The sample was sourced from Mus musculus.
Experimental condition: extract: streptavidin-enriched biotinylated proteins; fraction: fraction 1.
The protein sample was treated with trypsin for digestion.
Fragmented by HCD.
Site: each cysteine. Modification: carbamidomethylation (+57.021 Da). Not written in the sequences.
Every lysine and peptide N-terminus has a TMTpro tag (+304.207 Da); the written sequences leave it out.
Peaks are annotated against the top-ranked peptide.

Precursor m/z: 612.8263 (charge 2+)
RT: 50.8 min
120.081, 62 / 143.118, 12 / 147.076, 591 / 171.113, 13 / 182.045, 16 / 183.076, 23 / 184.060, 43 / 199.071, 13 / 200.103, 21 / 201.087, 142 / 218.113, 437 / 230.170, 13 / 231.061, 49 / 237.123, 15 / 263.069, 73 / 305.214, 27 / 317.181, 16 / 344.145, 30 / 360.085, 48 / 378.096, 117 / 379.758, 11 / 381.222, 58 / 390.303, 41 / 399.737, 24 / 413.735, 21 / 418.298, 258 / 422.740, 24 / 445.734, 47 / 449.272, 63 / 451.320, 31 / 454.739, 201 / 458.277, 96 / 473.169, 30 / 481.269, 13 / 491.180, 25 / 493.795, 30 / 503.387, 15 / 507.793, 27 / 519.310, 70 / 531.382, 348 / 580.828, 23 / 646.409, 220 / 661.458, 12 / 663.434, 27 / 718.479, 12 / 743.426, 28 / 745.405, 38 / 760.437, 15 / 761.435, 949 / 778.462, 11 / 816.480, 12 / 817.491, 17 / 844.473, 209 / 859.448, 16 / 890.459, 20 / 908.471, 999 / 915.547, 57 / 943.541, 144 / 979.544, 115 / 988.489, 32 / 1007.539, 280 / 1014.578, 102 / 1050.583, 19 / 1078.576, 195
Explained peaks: 147.076: y1, 218.113: y2, 317.181: y3, 418.298: b1, 531.382: b2, 646.409: b3, 761.435: b4, 908.471: b5, 1007.539: b6, 1078.576: b7, 200.103: y2-H2O, 201.087: y2-NH3, 743.426: b4-H2O, 844.473: b5-CH4SO, 890.459: b5-H2O, 943.541: b6-CH4SO, 1014.578: b7-CH4SO, 390.303: a1, 503.387: a2, 979.544: a6, 1050.583: a7, 580.828: p-CH4SO++, 143.118: internal VA-CO, 171.113: internal VA, 231.061: internal DD, 263.069: internal DM(ox), 344.145: internal IDD, 378.096: internal DDM(ox), 491.180: internal IDDM(ox), 305.214: intact tag
Candidates:
- LIDDM(ox)VAQ, 0.99
PTMs: oxidation on M5
Backbone bonds with an ion: 7 of 7
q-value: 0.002
Observed mass: 1223.638 Da
Residues whose order the peaks leave open: none